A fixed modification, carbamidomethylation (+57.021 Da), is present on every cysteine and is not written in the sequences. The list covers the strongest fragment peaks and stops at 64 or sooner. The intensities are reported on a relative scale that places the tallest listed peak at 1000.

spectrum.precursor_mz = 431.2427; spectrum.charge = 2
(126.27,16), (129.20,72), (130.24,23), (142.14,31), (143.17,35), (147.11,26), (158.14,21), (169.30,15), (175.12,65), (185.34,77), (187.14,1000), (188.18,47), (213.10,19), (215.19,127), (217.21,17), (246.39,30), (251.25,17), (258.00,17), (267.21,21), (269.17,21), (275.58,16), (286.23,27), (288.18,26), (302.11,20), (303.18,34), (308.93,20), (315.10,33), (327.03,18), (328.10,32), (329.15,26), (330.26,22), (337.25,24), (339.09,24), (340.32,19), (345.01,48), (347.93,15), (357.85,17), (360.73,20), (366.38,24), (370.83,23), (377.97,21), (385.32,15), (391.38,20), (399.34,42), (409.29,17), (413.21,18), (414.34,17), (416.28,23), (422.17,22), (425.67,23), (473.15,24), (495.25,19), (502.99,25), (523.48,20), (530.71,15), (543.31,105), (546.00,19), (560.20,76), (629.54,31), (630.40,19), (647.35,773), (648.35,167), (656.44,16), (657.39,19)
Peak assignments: 175.12: y_1 +R | 303.18: y_2 +Q | 416.28: y_3 +I | 647.35: y_6 +SGS | 215.19: b_2 +TI | 302.11: b_3 +S | 158.14: y_1-NH3 | 286.23: y_2-NH3 | 543.31: y_5-NH3 | 187.14: a_2 | 648.35: y_6 isotope
Candidate peptides:
#1 TISGSIQR	very strong
Elemental formula: C35H64N12O13 | Calculated mass: 860.4716 Da | Error: -0.8 ppm | Share of listed intensity explained: 63% | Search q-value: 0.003 | Protein: Small ribosomal subunit protein uS2 (rpsB, A9W4G3) | Protein positions: 107-114 | Organism: Methylorubrum extorquens | Precursor neutral mass: 860.471 Da | Residues the ladder does not order: T1-I2, G4-S5

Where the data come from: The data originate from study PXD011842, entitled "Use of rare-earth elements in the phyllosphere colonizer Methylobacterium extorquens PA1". The biological material was derived from Methylorubrum extorquens PA1. Recorded for this sample: strain: PA1; material: bacterial cells; setting: in planta (Arabidopsis thaliana phyllosphere). The protein sample was treated with trypsin for digestion. Instrument: Orbitrap Fusion; fragmentation: HCD. Expect fragment mass errors of up to 0.5 m/z.